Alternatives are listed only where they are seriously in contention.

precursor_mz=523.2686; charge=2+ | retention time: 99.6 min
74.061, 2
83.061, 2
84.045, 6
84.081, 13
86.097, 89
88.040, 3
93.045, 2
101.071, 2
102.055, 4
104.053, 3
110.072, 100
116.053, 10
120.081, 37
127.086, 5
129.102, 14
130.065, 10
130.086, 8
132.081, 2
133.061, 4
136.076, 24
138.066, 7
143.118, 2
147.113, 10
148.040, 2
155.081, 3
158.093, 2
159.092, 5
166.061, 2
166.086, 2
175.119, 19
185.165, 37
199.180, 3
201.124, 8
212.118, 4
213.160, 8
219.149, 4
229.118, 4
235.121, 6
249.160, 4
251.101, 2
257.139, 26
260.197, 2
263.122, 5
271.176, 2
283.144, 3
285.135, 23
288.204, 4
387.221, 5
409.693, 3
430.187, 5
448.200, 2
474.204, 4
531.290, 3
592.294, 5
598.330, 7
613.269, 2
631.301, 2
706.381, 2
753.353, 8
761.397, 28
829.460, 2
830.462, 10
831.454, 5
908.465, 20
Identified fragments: imm. L/I at 86.097; imm. H at 110.072; imm. F at 120.081; imm. Y at 136.076; y1-NH3+ at 158.093; y1+ at 175.119; a2+ at 257.139; y2-NH3+ at 271.176; b2+ at 285.135; y2+ at 288.204; b3-H2O+ at 430.187; b3+ at 448.200; internal-FYY at 474.204; y4+ at 598.330; y5+ at 761.397; y6+ at 908.465
What it could be:
* HFYYFIR (secure, 98%)
Theoretical neutral mass: 1044.5181 Da
Matched intensity: 60%
Backbone bonds with an ion: 5 of 6
Organism: Homo sapiens
Precursor neutral mass: 1044.523 Da
Stretches of unproven order: Y4-F5

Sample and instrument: Sample from Homo sapiens. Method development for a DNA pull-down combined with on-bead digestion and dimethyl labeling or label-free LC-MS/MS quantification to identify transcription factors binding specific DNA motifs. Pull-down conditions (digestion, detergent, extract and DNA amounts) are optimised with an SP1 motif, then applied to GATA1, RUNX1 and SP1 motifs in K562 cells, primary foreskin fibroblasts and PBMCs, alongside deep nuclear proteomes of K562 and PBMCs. Conditions of this sample: material: peripheral blood mononuclear cell nuclear extract; treatment: none (nuclear proteome); extract: nuclear extract, FASP digest; method: label-free, SAX fractionation; fraction: SAX pH 5. Cleavage enzyme: trypsin. Fragmented by HCD.